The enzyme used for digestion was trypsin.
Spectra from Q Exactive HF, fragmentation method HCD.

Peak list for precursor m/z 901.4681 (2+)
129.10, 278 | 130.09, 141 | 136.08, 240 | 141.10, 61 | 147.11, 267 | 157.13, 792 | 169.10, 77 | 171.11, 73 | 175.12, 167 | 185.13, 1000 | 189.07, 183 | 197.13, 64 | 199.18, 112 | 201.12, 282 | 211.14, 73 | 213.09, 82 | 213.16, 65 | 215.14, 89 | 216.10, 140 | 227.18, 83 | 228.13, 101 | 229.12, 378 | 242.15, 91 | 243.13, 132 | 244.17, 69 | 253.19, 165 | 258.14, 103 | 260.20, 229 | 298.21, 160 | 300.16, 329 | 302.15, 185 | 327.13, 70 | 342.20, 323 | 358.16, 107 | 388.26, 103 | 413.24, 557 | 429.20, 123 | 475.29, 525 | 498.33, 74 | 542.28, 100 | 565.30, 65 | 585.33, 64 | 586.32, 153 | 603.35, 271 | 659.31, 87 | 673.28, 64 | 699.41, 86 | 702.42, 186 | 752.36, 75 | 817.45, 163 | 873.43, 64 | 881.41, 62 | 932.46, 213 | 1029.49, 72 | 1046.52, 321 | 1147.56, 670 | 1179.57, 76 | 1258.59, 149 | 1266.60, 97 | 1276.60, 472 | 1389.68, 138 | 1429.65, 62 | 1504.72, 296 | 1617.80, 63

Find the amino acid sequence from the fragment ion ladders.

The precursor at m/z 901.4681 with charge 2+ has a neutral mass of 1800.922 Da.

With water plus a proton (19.018) as the starting point, the y ladder from the C-terminus reads:
y1 147.11: +128.09 = K
y2 260.20: +113.09 = L/I
y3 388.26: +128.06 = Q
y4 475.29: +87.03 = S
y5 603.35: +128.06 = Q
y6 702.42: +99.07 = V
y7 817.45: +115.03 = D
y9 1046.52: +229.07 = perhaps D + N (order unknown)
y10 1147.56: +101.04 = T
y11 1276.60: +129.04 = E
y12 1389.68: +113.08 = L/I
y13 1504.72: +115.04 = D
y14 1617.80: +113.08 = L/I
Subtracting the last y ion from MH+: 184.13 = perhaps A + L/I (order unknown)

Beginning at a proton (1.007), read the b ions from the N-terminus:
b2 185.13: +184.12 = perhaps A + L/I (order unknown)
b3 298.21: +113.08 = L/I
b4 413.24: +115.03 = D

Result: <gap 184.12>LDLET<gap 229.07>DVQSQLK, incomplete where a mass is shown. Each L may be isoleucine.

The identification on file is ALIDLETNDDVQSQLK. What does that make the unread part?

- AL: calculated 184.121, observed 184.12
- ND: calculated 229.070, observed 229.07
Calculated mass 1800.911 Da; observed 1800.922 Da.

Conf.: secure
Annotation: 147.11 y1 | 260.20 y2 | 388.26 y3 | 475.29 y4 | 603.35 y5 | 702.42 y6 | 817.45 y7 | 1046.52 y9 | 1147.56 y10 | 1276.60 y11 | 1389.68 y12 | 1504.72 y13 | 1617.80 y14 | 185.13 b2 | 298.21 b3 | 413.24 b4 | 129.10 y1-H2O | 130.09 y1-NH3 | 585.33 y5-H2O | 586.32 y5-NH3 | 1029.49 y9-NH3 | 1258.59 y11-H2O | 157.13 a2 | 199.18 int. LI-CO | 201.12 int. ID-CO | 215.14 int. LE-CO | 216.10 int. TN | 227.18 int. LI | 228.13 int. VQ | 229.12 int. ID | 242.15 int. QL | 243.13 int. LE | 342.20 int. LID | 358.16 int. DLE